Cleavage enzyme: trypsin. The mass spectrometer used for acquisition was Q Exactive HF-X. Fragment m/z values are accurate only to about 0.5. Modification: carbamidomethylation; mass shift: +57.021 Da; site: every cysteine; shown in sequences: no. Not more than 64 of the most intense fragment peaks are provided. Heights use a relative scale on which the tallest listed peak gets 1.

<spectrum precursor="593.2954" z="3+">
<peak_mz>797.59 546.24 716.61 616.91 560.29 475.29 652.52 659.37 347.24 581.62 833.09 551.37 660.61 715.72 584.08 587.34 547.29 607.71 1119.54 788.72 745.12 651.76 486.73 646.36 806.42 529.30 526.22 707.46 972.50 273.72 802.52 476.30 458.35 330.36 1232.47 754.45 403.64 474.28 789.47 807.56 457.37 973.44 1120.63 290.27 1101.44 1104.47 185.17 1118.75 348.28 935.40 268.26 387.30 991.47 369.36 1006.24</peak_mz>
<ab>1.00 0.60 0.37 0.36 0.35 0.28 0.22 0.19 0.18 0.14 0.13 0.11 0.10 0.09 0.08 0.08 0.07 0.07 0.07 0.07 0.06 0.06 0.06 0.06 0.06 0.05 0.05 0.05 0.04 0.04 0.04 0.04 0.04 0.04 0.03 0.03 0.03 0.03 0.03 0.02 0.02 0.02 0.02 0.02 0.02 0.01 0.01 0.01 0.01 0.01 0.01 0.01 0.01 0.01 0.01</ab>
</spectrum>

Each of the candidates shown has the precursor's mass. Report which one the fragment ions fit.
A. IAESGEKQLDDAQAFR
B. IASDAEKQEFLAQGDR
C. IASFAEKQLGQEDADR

Answer: B

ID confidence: 99%
Peak assignments:
b2: 185.17
y5(2+): 273.72
y3: 347.24
b5: 458.35
y4: 475.29
y4 M+1: 476.30
b9(2+): 486.73
y5-NH3: 529.30
y5: 546.24
y5 M+1: 547.29
b10-H2O(2+): 551.37
b10(2+): 560.29
b6: 587.34
b11(2+): 616.91
b12(2+): 652.52
y6: 659.37
b13-H2O(2+): 707.46
b13(2+): 716.61
y7-NH3: 789.47
y14(2+): 797.59
b15(2+): 802.52
y7: 806.42
y7 M+1: 807.56
y15(2+): 833.09
y8: 935.40
b9: 972.50
b9 M+1: 973.44
b10: 1119.54
b10 M+1: 1120.63